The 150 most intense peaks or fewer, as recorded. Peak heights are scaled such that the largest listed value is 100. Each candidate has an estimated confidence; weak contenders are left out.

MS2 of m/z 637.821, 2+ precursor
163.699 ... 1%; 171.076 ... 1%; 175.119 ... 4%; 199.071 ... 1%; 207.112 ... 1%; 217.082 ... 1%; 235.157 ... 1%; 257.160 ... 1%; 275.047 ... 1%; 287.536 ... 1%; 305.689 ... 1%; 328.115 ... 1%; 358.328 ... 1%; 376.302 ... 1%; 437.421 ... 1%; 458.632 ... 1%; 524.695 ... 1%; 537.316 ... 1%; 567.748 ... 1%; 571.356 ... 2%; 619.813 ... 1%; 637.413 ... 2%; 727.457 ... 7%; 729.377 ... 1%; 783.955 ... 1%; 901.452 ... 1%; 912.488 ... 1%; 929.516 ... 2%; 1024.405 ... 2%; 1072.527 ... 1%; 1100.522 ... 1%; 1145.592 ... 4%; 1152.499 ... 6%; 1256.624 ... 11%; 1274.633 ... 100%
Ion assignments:
175.119 → y1 +R
571.356 → y5
727.457 → y6 +R
929.516 → y8 +SD
1145.592 → y10 +SE
217.082 → b2 +ES
1100.522 → b10
257.160 → y2-NH3
912.488 → y8-NH3
199.071 → b2-H2O
328.115 → b3-H2O
1072.527 → a10
1274.633 → p
Leading candidate: ESESDRPSLVR (90%)
Molecular formula: C51H87N17O21
Calculated mass: 1273.6262 Da
Explained intensity: 83%
Backbone bonds with an ion: 6 of 10
Precursor neutral mass: 1273.627 Da

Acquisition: Sample organism: Mus musculus. Sample details: material: RNA pull-down eluate from differentiated neuronal cell lysate; extract: desthiobiotinylated RNA affinity purification. Enzymatic digestion was performed using trypsin. The instrument used was Q Exactive HF. The peak lists were processed by MaxQuant, which moves fragments of known charge to their 1+ m/z.